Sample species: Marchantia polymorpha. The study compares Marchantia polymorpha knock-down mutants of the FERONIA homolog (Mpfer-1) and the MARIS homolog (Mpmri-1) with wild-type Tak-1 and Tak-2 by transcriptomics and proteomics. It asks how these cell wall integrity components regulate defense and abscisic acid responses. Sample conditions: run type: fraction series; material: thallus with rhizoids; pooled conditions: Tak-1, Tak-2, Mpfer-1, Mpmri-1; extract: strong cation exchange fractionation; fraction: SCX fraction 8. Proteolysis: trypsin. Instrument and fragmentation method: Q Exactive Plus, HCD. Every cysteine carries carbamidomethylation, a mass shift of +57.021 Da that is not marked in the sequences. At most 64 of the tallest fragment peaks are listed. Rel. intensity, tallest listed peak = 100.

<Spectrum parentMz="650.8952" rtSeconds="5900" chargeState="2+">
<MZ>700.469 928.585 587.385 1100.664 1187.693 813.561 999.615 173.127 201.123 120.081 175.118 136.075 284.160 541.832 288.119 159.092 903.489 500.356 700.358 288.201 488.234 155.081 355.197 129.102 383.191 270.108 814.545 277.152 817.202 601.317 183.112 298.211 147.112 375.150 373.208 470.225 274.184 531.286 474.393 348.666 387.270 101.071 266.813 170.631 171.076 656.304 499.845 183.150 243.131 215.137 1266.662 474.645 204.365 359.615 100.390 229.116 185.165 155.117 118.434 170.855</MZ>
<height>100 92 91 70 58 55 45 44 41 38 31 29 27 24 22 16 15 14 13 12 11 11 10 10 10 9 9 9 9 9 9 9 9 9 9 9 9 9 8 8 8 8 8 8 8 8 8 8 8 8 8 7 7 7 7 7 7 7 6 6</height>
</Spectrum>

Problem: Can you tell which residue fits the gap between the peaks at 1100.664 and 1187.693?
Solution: A difference of 87.029 is observed; it matches serine (S), residue mass 87.032.

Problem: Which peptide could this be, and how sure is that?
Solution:
  ISTADLLSLVLR	0.99

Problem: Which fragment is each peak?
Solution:
173.127: a2
175.118: y1
183.112: b2-H2O
201.123: b2
229.116: internal DL
270.108: internal TAD-H2O
284.160: b3-H2O
288.119: internal TAD
288.201: y2
355.197: b4-H2O
373.208: b4
375.150: internal STAD
387.270: y3
470.225: b5-H2O
488.234: b5
500.356: y4
541.832: y10-H2O^2
587.385: y5
601.317: b6
700.469: y6
928.585: y8
999.615: y9
1100.664: y10
1187.693: y11